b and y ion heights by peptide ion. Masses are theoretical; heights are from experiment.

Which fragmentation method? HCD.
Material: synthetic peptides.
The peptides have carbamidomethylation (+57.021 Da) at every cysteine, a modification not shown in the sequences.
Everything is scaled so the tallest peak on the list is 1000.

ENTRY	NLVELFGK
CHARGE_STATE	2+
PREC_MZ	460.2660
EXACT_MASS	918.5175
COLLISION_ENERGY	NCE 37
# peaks
147.113; 212 = y1 | 204.134; 830 = y2 | 228.134; 264 = b2 |
327.203; 93 = b3 | 351.203; 1000 = y3 | 456.245; 9 = b4 |
464.287; 362 = y4 | 593.329; 387 = y5 | 692.398; 334 = y6 |
805.482; 19 = y7

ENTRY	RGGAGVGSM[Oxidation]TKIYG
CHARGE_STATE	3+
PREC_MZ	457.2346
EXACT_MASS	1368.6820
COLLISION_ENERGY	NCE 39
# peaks
200.109; 8 = b5^2 | 214.130; 14 = b2 | 239.103; 186 = y2 |
249.643; 16 = b6^2 | 271.151; 28 = b3 | 278.154; 12 = b7^2 |
321.670; 9 = b8^2 | 342.188; 123 = b4 | 352.187; 18 = y3 |
399.210; 1000 = b5 | 480.282; 39 = y4 | 498.278; 169 = b6 |
555.300; 210 = b7 | 566.301; 25 = b12^2 | 581.329; 31 = y5 |
642.332; 74 = b8 | 789.367; 43 = b9 | 872.418; 23 = y8 |
890.415; 52 = b10

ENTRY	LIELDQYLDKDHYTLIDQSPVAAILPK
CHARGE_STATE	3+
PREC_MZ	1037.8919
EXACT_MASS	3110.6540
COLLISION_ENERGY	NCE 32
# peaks
147.113; 139 = y1 | 227.175; 637 = b2 | 244.166; 1000 = y2 |
356.218; 538 = b3 | 357.250; 261 = y3 | 404.768; 18 = y8^2 |
469.302; 63 = b4 | 470.334; 81 = y4 | 541.371; 80 = y5 |
584.329; 118 = b5 | 612.408; 81 = y6 | 711.476; 13 = y7 |
712.388; 62 = b6 | 742.375; 127 = b12^2 | 808.529; 287 = y8 |
823.907; 90 = b13^2 | 874.430; 188 = b14^2 | 875.451; 123 = b7 |
883.496; 27 = y16^2 | 895.561; 175 = y9 | 930.973; 119 = b15^2 |
987.515; 104 = b16^2 | 988.535; 82 = b8 | 1005.057; 28 = y18^2 |
1023.620; 125 = y10 | 1045.028; 126 = b17^2 | 1062.570; 16 = y19^2 |
1103.562; 54 = b9 | 1109.057; 51 = b18^2 | 1119.112; 28 = y20^2 |
1138.647; 293 = y11 | 1152.573; 124 = b19^2 | 1200.644; 57 = y21^2 |
1250.634; 21 = b21^2 | 1251.731; 153 = y12 | 1264.673; 37 = y22^2 |
1286.152; 24 = b22^2 | 1321.671; 65 = b23^2 | 1322.187; 99 = y23^2 |
1346.684; 64 = b11 | 1364.815; 72 = y13 | 1378.213; 21 = b24^2 |
1378.729; 56 = y24^2 | 1434.755; 44 = b25^2 | 1443.250; 56 = y25^2 |
1465.862; 84 = y14 | 1483.743; 36 = b12 | 1499.792; 30 = y26^2 |
1628.926; 21 = y15 | 1646.806; 15 = b13 | 1747.854; 25 = b14